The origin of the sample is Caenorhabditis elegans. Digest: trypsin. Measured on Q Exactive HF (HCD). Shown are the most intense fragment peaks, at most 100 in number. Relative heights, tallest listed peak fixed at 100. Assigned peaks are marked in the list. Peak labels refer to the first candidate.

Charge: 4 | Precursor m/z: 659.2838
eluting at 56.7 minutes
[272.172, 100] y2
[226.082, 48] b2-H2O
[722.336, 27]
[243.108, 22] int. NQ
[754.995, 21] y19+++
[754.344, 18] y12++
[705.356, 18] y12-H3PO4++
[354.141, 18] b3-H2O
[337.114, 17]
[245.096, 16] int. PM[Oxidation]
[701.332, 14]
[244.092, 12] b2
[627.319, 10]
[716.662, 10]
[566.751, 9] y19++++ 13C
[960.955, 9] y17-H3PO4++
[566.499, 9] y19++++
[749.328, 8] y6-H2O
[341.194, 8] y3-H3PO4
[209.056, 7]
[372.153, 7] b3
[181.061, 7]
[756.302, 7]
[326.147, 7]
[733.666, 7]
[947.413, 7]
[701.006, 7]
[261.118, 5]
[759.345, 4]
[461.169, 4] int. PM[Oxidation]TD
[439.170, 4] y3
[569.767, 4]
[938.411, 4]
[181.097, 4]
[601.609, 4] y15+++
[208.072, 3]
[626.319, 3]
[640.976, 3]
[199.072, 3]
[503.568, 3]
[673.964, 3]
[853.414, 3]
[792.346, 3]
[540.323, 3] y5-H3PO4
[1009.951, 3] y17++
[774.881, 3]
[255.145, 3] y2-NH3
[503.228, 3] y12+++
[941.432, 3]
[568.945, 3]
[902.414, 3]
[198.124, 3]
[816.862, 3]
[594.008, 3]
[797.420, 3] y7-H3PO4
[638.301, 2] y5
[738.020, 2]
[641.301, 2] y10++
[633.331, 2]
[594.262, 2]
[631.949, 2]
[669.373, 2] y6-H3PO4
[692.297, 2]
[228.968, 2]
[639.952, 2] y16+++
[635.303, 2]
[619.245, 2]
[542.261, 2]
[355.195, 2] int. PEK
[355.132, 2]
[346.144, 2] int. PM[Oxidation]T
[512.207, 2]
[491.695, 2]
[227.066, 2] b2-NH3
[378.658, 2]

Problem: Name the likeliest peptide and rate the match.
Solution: ENQPM[Oxidation]TDSAHPEKEEQEAKS[Phospho]PR
Match probability: 99%